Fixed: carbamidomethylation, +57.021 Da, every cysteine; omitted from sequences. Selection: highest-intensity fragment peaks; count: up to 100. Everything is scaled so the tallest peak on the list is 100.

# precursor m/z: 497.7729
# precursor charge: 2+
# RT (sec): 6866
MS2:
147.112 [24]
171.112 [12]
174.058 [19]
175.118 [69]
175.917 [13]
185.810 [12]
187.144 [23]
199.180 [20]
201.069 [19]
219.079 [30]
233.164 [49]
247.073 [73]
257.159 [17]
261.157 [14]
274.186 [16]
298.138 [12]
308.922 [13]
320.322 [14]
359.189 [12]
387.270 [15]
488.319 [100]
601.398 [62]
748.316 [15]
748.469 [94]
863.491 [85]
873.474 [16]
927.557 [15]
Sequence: MDFLTIVR - very strong, 99%
Modifications: none
Molecular formula: C45H75N11O12S
Error: -0.5 ppm
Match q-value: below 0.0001
Protein: Serine-protein kinase ATM (ATM, Q13315)
Organism: Homo sapiens
Precursor neutral mass: 993.531 Da
Residues the ladder does not order: none
Peak labels: 175.12 [y1], 219.08 [a2], 233.16 [int FL-CO], 247.07 [b2], 257.16 [y2-NH3], 261.16 [int FL], 274.19 [y2], 387.27 [y3], 488.32 [y4], 601.40 [y5], 748.47 [y6], 863.49 [y7]

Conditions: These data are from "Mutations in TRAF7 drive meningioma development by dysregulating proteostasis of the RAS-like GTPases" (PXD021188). Sampled organism(s): Homo sapiens. Recorded for this sample: material: primary meningeal cells; extract: tryptic digest, total proteome. The peptides come from proteins digested with trypsin. The peptides were measured on Q Exactive HF.